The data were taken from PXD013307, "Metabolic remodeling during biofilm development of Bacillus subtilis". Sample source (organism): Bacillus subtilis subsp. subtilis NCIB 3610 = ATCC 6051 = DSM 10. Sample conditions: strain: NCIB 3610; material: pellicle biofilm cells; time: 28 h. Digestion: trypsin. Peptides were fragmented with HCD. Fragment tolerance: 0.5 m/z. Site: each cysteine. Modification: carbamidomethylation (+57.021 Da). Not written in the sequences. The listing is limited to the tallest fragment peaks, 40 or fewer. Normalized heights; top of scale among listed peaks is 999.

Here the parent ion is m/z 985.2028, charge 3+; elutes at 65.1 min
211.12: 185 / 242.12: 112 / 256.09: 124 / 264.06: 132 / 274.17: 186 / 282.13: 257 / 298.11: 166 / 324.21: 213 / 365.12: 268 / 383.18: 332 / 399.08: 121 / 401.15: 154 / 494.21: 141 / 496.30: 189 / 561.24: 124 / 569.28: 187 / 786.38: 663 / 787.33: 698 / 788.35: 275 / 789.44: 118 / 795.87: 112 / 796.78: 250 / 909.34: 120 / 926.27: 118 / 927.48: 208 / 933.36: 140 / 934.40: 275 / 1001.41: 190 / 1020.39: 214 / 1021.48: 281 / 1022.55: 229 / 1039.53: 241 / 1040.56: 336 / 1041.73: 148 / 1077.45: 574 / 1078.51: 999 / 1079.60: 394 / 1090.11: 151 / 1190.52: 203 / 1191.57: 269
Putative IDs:
  LALQN[Deamidated]ESLGLPLLPTTTIGSFPQSAEVR, 0.45
  LALQ[Deamidated]NESLGLPLLPTTTIGSFPQSAEVR, 0.25
  LALQNESLGLPLLPTTTIGSFPQ[Deamidated]SAEVR, 0.05
These differ only in where the modification sits.
Peak identities under the best match: 274.17: y2 | 561.24: y5 | 786.38: y7 | 933.36: y8 | 1020.39: y9 | 1077.45: y10 | 1190.52: y11 | 795.87: y15(2+) | 298.11: b3 | 927.48: b9 | 1040.56: b10 | 569.28: b11(2+) | 256.09: y2-18 | 1090.11: y21-18(2+) | 787.33: y15-18(2+) or y15-17(2+) | 909.34: y17(2+) or b9-18 | 1041.73: b10 isotope